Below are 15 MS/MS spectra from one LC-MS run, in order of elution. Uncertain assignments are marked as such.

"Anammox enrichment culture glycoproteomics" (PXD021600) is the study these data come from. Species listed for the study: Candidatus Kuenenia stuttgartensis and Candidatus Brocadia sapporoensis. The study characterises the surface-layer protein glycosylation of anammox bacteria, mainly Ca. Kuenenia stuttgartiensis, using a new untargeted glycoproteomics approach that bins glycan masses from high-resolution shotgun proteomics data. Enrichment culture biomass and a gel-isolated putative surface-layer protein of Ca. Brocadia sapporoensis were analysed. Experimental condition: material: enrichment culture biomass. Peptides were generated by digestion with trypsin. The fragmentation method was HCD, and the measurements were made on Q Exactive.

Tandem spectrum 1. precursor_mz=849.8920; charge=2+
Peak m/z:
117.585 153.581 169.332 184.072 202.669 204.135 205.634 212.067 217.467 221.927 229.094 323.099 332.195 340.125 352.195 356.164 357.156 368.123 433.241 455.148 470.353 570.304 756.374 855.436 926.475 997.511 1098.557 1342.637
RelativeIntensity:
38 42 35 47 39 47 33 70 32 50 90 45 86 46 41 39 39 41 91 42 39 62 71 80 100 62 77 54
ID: NNQDETAAVS[Formyl]AHTGAGK
Estimated confidence: 0.85
Alternative assignments: none found
Mods: formylation on S10; Error: +5.3 ppm; Explained intensity: 66%; Cleavages seen: 11 of 16; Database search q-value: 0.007; Observed mass: 1697.769 Da
Explained peaks: 204.135 y2, 332.195 y4, 433.241 y5, 570.304 y6, 756.374 y8, 855.436 y9, 926.475 y10, 997.511 y11, 1098.557 y12, 1342.637 y14, 229.094 b2, 357.156 b3, 212.067 b2-17, 340.125 b3-17, 455.148 b4-17

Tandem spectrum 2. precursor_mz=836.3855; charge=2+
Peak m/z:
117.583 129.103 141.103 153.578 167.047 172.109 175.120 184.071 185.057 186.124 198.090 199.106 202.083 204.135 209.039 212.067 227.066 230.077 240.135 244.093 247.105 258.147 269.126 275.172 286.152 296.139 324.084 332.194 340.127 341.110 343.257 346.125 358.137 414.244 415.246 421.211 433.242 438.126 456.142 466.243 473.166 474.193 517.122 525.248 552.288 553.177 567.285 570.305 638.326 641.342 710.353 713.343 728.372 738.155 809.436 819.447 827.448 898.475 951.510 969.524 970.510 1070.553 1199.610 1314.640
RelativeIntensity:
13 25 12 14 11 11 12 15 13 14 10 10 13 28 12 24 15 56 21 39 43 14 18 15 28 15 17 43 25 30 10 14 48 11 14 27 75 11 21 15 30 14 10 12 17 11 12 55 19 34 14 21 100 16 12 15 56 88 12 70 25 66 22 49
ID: NN[Deamidated]QDETAAVSAHTGAGK
Estimated confidence: 0.65
Alternative assignments: N[Deamidated]NQDETAAVSAHTGAGK (confidence 0.30)
The peaks do not settle the modification site.
Observed mass: 1670.756 Da
Explained peaks for the first candidate: 204.135 y2, 275.172 y3, 332.194 y4, 433.242 y5, 570.305 y6, 641.342 y7, 728.372 y8, 827.448 y9, 898.475 y10, 969.524 y11, 1070.553 y12, 1199.610 y13, 1314.640 y14, 230.077 b2, 358.137 b3, 473.166 b4, 129.103 y1-18, 186.124 y2-18, 258.147 y3-17, 552.288 y6-18, 710.353 y8-18, 809.436 y9-18, 951.510 y11-18, 713.343 y15-17^2, 212.067 b2-18, 340.127 b3-18, 341.110 b3-17, 456.142 b4-17, 202.083 a2, 244.093 internal-N[Deamidated]Q, 296.139 internal-SAH, 346.125 internal-DET

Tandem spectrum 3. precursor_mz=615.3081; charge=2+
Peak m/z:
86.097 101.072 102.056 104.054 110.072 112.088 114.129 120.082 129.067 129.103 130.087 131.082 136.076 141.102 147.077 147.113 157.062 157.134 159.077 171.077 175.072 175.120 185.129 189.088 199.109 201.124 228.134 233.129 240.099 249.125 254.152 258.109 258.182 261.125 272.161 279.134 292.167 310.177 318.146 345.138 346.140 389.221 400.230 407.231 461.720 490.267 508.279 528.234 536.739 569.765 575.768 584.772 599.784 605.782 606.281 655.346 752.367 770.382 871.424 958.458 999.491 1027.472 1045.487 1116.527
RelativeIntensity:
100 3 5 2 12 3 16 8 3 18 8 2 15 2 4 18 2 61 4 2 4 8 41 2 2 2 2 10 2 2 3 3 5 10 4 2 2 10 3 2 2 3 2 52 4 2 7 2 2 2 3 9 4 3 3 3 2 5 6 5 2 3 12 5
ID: LASSTS[Formyl]FTPYK
Estimated confidence: 0.90
Alternative assignments: none found
Mods: formylation on S6; Error: +3.3 ppm; Explained intensity: 80%; Cleavages seen: 10 of 10; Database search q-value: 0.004; Observed mass: 1228.602 Da
Explained peaks: 147.113 y1, 310.177 y2, 407.231 y3, 508.279 y4, 655.346 y5, 770.382 y6, 871.424 y7, 958.458 y8, 1045.487 y9, 1116.527 y10, 185.129 b2, 272.161 b3, 129.103 y1-18, 130.087 y1-17, 292.167 y2-18, 389.221 y3-18, 490.267 y4-18, 752.367 y6-18, 1027.472 y9-18, 254.152 b3-18, 157.134 a2, 131.082 internal-AS-28, 147.077 internal-SS-28, 157.062 internal-SS-18, 159.077 internal-AS, 171.077 internal-ST-18, 175.072 internal-SS, 189.088 internal-ST, 199.109 internal-TP, 233.129 internal-PY-28, 249.125 internal-FT, 261.125 internal-PY, 86.097 imm L/I, 120.082 imm F, 136.076 imm Y

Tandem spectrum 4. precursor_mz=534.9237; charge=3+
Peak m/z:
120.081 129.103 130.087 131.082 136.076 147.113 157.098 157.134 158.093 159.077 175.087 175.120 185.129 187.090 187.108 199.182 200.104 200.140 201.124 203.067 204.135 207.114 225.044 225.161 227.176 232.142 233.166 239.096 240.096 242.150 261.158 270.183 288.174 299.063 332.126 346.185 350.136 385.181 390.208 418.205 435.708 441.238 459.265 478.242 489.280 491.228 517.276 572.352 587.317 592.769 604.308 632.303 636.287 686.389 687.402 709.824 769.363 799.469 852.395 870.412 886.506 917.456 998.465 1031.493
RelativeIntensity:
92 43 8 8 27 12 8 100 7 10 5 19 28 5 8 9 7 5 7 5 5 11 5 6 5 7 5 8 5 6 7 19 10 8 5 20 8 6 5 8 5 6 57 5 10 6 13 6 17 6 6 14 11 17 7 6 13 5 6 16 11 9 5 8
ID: ALFSDAQTHDVGT[Formyl]GR
Estimated confidence: 0.85
Alternative assignments: none found
Mods: formylation on T13; Error: +3.7 ppm; Explained intensity: 53%; Cleavages seen: 11 of 14; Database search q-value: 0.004; Observed mass: 1601.749 Da
Explained peaks: 175.120 y1, 232.142 y2, 418.205 y4, 517.276 y5, 632.303 y6, 769.363 y7, 385.181 y7^2, 870.412 y8, 435.708 y8^2, 998.465 y9, 592.769 y11^2, 636.287 y12^2, 709.824 y13^2, 185.129 b2, 158.093 y1-17, 852.395 y8-18, 491.228 y9-17^2, 157.134 a2, 129.103 internal-VG-28, 157.098 internal-VG, 200.104 internal-AQ, 203.067 internal-SD, 332.126 internal-FSD-18, 350.136 internal-FSD, 120.081 imm F

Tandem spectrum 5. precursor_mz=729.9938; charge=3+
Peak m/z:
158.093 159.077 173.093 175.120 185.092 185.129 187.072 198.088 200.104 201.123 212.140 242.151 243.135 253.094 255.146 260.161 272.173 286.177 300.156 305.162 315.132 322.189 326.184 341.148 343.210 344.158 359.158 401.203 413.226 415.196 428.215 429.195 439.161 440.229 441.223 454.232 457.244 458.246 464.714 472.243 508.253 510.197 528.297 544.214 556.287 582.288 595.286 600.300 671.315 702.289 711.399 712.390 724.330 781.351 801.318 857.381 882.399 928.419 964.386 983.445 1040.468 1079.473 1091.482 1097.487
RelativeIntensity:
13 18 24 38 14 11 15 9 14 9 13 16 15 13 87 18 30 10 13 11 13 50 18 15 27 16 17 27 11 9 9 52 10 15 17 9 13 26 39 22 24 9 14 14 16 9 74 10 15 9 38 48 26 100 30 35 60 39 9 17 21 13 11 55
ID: unknown
Observed mass: 2186.960 Da

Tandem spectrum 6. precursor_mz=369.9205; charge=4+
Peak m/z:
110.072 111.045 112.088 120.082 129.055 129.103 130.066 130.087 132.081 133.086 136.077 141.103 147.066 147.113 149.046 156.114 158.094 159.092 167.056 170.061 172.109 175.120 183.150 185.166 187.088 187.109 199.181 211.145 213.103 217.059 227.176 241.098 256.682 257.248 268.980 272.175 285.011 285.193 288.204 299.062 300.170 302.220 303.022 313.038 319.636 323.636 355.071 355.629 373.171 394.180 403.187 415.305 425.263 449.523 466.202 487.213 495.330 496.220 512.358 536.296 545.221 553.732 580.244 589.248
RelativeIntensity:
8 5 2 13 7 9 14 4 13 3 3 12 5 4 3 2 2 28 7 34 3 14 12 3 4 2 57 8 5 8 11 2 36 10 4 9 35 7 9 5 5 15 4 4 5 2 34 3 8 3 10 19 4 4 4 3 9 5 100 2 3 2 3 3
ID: LWADADVNEHLR, carrying a calcium ion in place of two protons (+37.947 Da) at an undetermined site
Estimated confidence: 0.75
Alternative assignments: none found
Observed mass: 1475.653 Da
Explained peaks: 175.120 y1, 288.204 y2, 425.263 y3, 403.187 y6^2, 496.220 y8^2, 553.732 y9^2, 589.248 y10^2, 300.170 b2, 158.094 y1-17, 394.180 y6-18^2, 487.213 y8-18^2, 545.221 y9-17^2, 580.244 y10-18^2, 272.175 a2, 110.072 imm H, 112.088 imm R-17, 159.092 imm W

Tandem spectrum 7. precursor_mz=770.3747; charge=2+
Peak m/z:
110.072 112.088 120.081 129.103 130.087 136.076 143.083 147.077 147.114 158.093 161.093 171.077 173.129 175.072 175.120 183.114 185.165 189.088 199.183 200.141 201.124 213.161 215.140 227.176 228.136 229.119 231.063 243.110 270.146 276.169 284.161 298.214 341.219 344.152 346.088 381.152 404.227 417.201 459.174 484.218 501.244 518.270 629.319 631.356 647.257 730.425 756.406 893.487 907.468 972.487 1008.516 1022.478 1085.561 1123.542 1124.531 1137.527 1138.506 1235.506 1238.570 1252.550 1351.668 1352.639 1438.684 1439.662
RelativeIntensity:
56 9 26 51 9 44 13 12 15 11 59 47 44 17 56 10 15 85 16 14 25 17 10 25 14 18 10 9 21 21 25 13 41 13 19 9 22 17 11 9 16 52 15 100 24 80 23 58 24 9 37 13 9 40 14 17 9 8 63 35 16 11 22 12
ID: no peptide assigned
Observed mass: 1538.735 Da

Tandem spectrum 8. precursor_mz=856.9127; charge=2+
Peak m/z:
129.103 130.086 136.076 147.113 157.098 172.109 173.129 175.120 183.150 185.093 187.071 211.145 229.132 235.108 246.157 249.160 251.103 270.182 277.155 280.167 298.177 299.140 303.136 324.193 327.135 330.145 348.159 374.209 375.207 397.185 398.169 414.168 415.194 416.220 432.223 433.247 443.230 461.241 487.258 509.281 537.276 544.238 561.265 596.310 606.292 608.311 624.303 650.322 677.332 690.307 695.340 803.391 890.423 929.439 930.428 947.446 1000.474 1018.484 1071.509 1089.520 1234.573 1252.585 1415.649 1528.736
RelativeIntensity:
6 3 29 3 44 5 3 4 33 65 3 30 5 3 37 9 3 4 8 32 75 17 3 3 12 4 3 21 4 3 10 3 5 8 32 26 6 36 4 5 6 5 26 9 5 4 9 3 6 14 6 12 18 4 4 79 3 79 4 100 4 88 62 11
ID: SPIYYAAGSIEEGEGR[Methyl]
Estimated confidence: 0.75
Alternative assignments: SPIYYAAGSIEEGE[Methyl]GR (confidence 0.05)
The peaks do not settle the modification site.
Observed mass: 1711.811 Da
Explained peaks for the first candidate: 246.157 y2, 432.223 y4, 561.265 y5, 690.307 y6, 803.391 y7, 890.423 y8, 947.446 y9, 1018.484 y10, 1089.520 y11, 1252.585 y12, 1415.649 y13, 1528.736 y14, 185.093 b2, 298.177 b3, 461.241 b4, 624.303 b5, 695.340 b6, 172.109 y1-17, 229.132 y2-17, 415.194 y4-17, 544.238 y5-17, 929.439 y9-18, 930.428 y9-17, 1000.474 y10-18, 1071.509 y11-18, 1234.573 y12-18, 280.167 b3-18, 443.230 b4-18, 606.292 b5-18, 677.332 b6-18, 157.098 a2, 270.182 a3, 433.247 a4, 596.310 a5, 183.150 internal-PI-28, 187.071 internal-EG, 211.145 internal-PI, 235.108 internal-YA, 249.160 internal-IY-28, 277.155 internal-IY, 299.140 internal-YY-28, 327.135 internal-YY, 374.209 internal-PIY, 398.169 internal-YYA, 537.276 internal-PIYY, 608.311 internal-PIYYA, 136.076 imm Y

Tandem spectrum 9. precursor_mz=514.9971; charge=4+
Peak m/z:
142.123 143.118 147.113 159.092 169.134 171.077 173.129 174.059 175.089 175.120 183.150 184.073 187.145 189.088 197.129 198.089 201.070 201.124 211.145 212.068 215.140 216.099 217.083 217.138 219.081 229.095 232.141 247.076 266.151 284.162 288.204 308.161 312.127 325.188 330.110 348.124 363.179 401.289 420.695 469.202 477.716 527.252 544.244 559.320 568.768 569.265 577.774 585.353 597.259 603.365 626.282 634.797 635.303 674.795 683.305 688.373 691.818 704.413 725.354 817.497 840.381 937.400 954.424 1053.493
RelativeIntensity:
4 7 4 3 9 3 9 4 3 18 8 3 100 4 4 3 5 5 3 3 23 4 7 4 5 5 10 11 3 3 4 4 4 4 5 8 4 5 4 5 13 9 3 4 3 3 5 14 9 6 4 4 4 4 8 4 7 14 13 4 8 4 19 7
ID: TLMDTINNTVNDKD[Dehydrated]MHGR
Estimated confidence: 0.85
Alternative assignments: none found
Mods: dehydration on D14; Error: +6.2 ppm; Explained intensity: 71%; Cleavages seen: 11 of 17; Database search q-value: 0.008; Observed mass: 2055.959 Da
Explained peaks: 175.120 y1, 232.141 y2, 597.259 y5, 725.354 y6, 363.179 y6^2, 840.381 y7, 420.695 y7^2, 954.424 y8, 477.716 y8^2, 1053.493 y9, 527.252 y9^2, 577.774 y10^2, 634.797 y11^2, 691.818 y12^2, 215.140 b2, 937.400 y8-17, 469.202 y8-17^2, 568.768 y10-18^2, 569.265 y10-17^2, 626.282 y11-17^2, 683.305 y12-17^2, 197.129 b2-18, 544.244 b5-18, 187.145 a2, 173.129 internal-TV-28, 189.088 internal-DT-28, 198.089 internal-NT-18, 201.124 internal-TV, 216.099 internal-NT, 217.083 internal-DT, 219.081 internal-MD-28, 229.095 internal-NN, 247.076 internal-MD, 348.124 internal-MDT, 635.303 y11^2+i

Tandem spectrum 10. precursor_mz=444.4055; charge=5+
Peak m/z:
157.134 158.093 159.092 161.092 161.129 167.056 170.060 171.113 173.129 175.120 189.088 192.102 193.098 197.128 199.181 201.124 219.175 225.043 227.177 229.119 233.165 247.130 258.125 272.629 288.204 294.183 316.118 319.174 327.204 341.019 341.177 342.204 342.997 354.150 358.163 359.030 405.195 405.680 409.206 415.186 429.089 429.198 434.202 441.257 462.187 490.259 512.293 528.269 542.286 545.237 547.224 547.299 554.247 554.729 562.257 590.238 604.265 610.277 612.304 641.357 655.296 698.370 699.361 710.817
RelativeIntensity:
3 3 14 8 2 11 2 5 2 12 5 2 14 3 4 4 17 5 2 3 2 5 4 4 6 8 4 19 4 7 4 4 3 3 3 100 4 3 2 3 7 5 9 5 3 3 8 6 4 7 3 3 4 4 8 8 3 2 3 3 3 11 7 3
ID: VAGYSNSSFVIDLQHQDGSR and a calcium ion in place of two protons (+37.947 Da), position not fixed by the fragments
Estimated confidence: 0.40
Alternative assignments: none found
Observed mass: 2216.991 Da
Explained peaks: 175.120 y1, 319.174 y3, 434.202 y4, 562.257 y5, 547.224 y9^2, 171.113 b2, 158.093 y1-17, 545.237 y5-17, 272.629 y5-18^2, 405.680 y7-17^2

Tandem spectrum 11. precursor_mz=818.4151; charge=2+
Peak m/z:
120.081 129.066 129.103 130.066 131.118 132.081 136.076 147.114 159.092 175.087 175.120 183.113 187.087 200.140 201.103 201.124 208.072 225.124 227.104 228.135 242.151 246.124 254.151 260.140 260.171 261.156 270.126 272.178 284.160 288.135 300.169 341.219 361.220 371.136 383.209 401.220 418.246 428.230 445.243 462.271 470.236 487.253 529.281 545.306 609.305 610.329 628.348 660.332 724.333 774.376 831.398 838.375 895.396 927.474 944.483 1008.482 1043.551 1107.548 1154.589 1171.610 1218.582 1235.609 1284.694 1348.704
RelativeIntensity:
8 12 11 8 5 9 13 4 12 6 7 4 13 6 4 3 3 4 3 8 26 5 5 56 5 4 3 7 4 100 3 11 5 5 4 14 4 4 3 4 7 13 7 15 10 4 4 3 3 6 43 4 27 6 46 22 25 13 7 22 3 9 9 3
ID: TWIQVIGNDM[Oxidation]TTAR[Methyl]
Estimated confidence: 0.50
Alternative assignments: none found
Observed mass: 1634.816 Da
Explained peaks: 260.171 y2, 361.220 y3, 462.271 y4, 609.305 y5, 724.333 y6, 838.375 y7, 895.396 y8, 1008.482 y9, 1107.548 y10, 1235.609 y11, 1348.704 y12, 288.135 b2, 401.220 b3, 529.281 b4, 628.348 b5, 445.243 y4-17, 545.306 y5-64, 660.332 y6-64, 774.376 y7-64, 831.398 y8-64, 944.483 y9-64, 1043.551 y10-64, 1171.610 y11-64, 1218.582 y11-17, 1284.694 y12-64, 270.126 b2-18, 383.209 b3-18, 260.140 a2, 200.140 internal-QV-28, 228.135 internal-QV, 242.151 internal-IQ, 272.178 internal-WI-28, 300.169 internal-WI, 341.219 internal-IQV, 428.230 internal-WIQ, 159.092 imm W

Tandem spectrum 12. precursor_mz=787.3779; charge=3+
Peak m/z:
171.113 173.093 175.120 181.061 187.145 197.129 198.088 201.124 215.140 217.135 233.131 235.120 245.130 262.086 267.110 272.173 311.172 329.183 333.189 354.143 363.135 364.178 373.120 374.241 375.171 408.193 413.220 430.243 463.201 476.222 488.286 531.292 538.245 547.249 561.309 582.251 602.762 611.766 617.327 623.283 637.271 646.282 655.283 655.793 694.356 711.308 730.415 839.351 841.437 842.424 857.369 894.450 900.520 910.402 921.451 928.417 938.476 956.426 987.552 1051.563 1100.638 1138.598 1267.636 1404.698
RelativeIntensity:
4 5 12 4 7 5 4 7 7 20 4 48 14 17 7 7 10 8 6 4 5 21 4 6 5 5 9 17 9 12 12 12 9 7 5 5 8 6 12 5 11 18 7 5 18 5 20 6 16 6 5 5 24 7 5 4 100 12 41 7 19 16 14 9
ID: HPFW[Dioxidation]EQVHESLPFYTPTGR
Estimated confidence: 0.45
Alternative assignments: HPFW[Dioxidation]EQVHESIPFYTPTGR (confidence 0.45)
Mass alone cannot separate the I and L versions.
Observed mass: 2359.112 Da
Explained peaks for the first candidate: 175.120 y1, 333.189 y3, 430.243 y4, 531.292 y5, 694.356 y6, 938.476 y8, 1051.563 y9, 1138.598 y10, 1267.636 y11, 1404.698 y12, 235.120 b2, 857.369 b6, 956.426 b7, 547.249 b8^2, 611.766 b9^2, 655.283 b10^2, 413.220 y4-17, 921.451 y8-17, 364.178 b3-18, 582.251 b4-18, 839.351 b6-18, 538.245 b8-18^2, 602.762 b9-18^2, 646.282 b10-18^2, 201.124 internal-SL, 217.135 internal-PF-28, 245.130 internal-PF, 267.110 internal-HE, 354.143 internal-HES, 408.193 internal-PFY, 463.201 internal-PFW[Dioxidation]

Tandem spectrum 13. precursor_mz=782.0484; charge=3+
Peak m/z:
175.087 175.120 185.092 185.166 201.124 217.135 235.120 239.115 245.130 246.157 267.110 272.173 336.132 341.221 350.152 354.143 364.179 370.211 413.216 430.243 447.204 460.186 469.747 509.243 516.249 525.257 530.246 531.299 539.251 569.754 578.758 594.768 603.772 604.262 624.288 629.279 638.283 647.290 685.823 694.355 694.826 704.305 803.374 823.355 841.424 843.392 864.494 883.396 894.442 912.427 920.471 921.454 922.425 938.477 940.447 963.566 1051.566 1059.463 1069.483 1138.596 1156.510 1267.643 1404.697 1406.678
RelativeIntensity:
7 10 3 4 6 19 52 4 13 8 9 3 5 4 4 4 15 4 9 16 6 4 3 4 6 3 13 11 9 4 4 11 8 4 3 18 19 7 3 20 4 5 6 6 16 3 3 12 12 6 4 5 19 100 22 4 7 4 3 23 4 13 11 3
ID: HPFW[Oxidation]EQVHESLPFYTPTGR
Estimated confidence: 0.35
Alternative assignments: HPFW[Oxidation]EQVHESIPFYTPTGR (confidence 0.35)
Mass alone cannot separate the I and L versions.
Observed mass: 2343.123 Da
Explained peaks for the first candidate: 175.120 y1, 430.243 y4, 531.299 y5, 694.355 y6, 841.424 y7, 938.477 y8, 469.747 y8^2, 1051.566 y9, 1138.596 y10, 1267.643 y11, 1404.697 y12, 235.120 b2, 940.447 b7, 539.251 b8^2, 603.772 b9^2, 647.290 b10^2, 413.216 y4-17, 920.471 y8-18, 921.454 y8-17, 364.179 b3-18, 823.355 b6-18, 922.425 b7-18, 530.246 b8-18^2, 594.768 b9-18^2, 638.283 b10-18^2, 694.826 b11-18^2, 201.124 internal-SL, 217.135 internal-PF-28, 239.115 internal-HE-28, 245.130 internal-PF, 267.110 internal-HE, 336.132 internal-HES-18, 350.152 internal-FW[Oxidation], 354.143 internal-HES, 447.204 internal-PFW[Oxidation], 460.186 internal-W[Oxidation]EQ, 509.243 internal-PFYT, 704.305 internal-PFW[Oxidation]EQ, 803.374 internal-PFW[Oxidation]EQV

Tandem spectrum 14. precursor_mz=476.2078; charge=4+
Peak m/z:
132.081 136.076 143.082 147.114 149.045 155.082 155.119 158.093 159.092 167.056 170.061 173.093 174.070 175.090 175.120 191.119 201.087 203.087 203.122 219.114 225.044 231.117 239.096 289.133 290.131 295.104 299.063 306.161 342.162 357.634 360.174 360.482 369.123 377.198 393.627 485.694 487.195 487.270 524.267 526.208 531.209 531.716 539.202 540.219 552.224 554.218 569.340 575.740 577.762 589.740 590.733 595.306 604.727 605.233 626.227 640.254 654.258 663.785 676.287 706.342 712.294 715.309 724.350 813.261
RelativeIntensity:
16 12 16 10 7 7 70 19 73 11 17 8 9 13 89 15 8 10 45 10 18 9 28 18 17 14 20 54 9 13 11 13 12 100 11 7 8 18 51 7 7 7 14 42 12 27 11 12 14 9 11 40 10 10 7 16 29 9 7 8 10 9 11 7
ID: none found
Observed mass: 1900.802 Da

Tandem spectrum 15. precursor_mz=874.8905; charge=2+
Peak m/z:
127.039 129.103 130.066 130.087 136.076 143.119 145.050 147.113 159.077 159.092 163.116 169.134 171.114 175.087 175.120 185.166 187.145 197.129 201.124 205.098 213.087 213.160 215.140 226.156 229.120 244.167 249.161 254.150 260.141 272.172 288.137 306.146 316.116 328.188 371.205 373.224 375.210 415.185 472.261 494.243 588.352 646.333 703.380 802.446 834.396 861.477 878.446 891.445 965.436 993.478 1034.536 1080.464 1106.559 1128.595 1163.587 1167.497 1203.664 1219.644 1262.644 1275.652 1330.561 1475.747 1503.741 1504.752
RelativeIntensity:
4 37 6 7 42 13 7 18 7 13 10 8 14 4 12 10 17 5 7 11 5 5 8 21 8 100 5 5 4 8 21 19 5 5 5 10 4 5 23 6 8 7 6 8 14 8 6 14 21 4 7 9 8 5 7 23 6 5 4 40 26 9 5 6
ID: FGTIYSDMGMFQVD[Dehydrated]R
Estimated confidence: 0.85
Alternative assignments: none found
Mods: dehydration on D14; Error: -1.9 ppm; Explained intensity: 27%; Cleavages seen: 10 of 14; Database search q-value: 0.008; Observed mass: 1747.766 Da
Explained peaks: 175.120 y1, 371.205 y3, 646.333 y5, 834.396 y7, 965.436 y8, 1080.464 y9, 1167.497 y10, 1330.561 y11, 205.098 b2, 306.146 b3, 288.137 b3-18, 136.076 imm Y